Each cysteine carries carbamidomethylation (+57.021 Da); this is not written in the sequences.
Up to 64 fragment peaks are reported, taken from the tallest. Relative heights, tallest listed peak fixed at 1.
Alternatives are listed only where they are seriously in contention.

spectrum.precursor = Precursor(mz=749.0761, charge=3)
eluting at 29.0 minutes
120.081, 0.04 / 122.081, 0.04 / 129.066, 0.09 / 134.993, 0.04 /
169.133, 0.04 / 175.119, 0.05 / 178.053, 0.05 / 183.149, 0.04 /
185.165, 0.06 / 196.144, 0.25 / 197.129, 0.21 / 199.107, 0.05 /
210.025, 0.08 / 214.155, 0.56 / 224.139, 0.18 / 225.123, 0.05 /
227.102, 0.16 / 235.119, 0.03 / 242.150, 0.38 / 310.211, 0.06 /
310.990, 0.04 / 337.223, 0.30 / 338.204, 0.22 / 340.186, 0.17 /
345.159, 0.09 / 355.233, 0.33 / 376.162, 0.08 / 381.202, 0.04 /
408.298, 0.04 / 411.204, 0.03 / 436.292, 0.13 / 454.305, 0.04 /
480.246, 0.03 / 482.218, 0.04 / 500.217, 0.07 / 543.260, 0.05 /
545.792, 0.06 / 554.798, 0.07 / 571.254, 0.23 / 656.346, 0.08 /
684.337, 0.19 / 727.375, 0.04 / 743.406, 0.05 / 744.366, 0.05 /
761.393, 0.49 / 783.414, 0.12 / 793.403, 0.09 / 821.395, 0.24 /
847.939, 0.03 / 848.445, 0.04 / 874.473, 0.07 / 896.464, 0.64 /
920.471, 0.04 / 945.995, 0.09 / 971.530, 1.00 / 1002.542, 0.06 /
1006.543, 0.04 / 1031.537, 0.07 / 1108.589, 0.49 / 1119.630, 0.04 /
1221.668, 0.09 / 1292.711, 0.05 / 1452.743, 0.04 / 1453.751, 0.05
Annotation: {"y1 +R": 175.119, "y6": 761.393, "y6++": 381.202, "y7 +I": 874.473, "y8 +P": 971.530, "y9 +H": 1108.589, "y9++": 554.798, "y10 +I": 1221.668, "y11 +A": 1292.711, "y12 +C": 1452.743, "y13++ +L": 783.414, "y14++ +E": 847.939, "y15++ +P": 896.464, "y16++ +V": 945.995, "y17++ +L": 1002.542, "b2 +QI": 242.150, "b3 +L": 355.233, "b4 +V": 454.305, "y2-NH3": 376.162, "y6-NH3": 744.366, "y9-H2O++": 545.792, "b2-H2O": 224.139, "b2-NH3": 225.123, "b3-H2O": 337.223, "b3-NH3": 338.204, "b4-H2O": 436.292, "b9-H2O": 1006.543, "b10-H2O": 1119.630, "a2": 214.155, "prec-NH3+++": 743.406, "int(VP-CO)": 169.133, "int(VP)": 197.129, "int(PE-CO)": 199.107, "int(PE)": 227.102, "int(HP)": 235.119, "int(LVP)": 310.211, "int(PEL)": 340.186, "int(LCA)": 345.159, "int(CAIH)": 482.218, "int(PELC)": 500.217, "int(PELCA)": 571.254, "int(PELCAI)": 684.337, "y14++ M+1": 848.445, "y12 M+1": 1453.751}
Best match: QILVPELCAIHPIPASLW(+31.99)R (good, 90%)
Calculated monoisotopic mass: 2244.2089 Da | Share of listed intensity explained: 83% | Cleavages seen: 13 of 18 | Protein match: Endoribonuclease Dicer (Dicer1, Q8R418) | Position in protein: 1031-1049 | Precursor neutral mass: 2244.206 Da | Residues the ladder does not order: Q1-I2, P14-W18

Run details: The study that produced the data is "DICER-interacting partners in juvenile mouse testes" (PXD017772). The sample was obtained from Mus musculus. The study asks which proteins interact with the endonuclease DICER in male germ cells, as part of work on DICER's role in processing pericentric major satellite repeat transcripts during spermatogenesis. DICER was immunoprecipitated from juvenile mouse testis lysate in two replicates and compared with a rabbit IgG control immunoprecipitation. Sample details: material: testis lysate; time: 17-18 days postpartum; treatment: anti-DICER immunoprecipitation; extract: immunoprecipitate, on-bead trypsin digest. Enzymatic digestion was performed using trypsin. Instrument: Q Exactive HF-X; fragmentation: HCD.